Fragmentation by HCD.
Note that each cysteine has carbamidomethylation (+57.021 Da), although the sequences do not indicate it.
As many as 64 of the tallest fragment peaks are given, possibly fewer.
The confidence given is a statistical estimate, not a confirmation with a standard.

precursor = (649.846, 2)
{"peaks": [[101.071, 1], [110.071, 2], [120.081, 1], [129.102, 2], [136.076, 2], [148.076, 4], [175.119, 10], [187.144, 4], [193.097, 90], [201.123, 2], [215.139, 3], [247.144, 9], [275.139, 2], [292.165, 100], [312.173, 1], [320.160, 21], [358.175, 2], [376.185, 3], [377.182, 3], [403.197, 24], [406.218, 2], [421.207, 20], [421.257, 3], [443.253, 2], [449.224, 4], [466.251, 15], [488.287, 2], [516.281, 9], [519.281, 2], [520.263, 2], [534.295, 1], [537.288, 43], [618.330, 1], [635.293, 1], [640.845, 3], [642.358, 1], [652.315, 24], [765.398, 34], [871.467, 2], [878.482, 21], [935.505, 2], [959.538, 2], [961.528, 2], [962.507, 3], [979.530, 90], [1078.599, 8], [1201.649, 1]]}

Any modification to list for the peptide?
Yes, specifically carbamylation on the N-terminus.

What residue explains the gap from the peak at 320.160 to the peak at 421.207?
Observed 101.047, residue mass 101.048, matched to threonine (T).

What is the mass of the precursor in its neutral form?
(m/z − 1.00728) × 2 = 1297.677 Da.

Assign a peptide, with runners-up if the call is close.
[Carbamyl]-YITIIDAPGHR (firm, 99%)

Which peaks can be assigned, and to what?
110.07 = immonium H | 136.08 = immonium Y | 175.12 = y1 | 187.14 = internal IT-CO | 215.14 = internal IT | 292.17 = a2 | 320.16 = b2 | 403.20 = b3-H2O | 421.21 = b3 | 449.22 = y4-NH3 | 466.25 = y4 | 516.28 = b4-H2O | 520.26 = y5-NH3 | 534.30 = b4 | 537.29 = y5 | 635.29 = y6-NH3 | 640.85 = p-H2O++ | 652.32 = y6 | 765.40 = y7 | 878.48 = y8 | 961.53 = y9-H2O | 962.51 = y9-NH3 | 979.53 = y9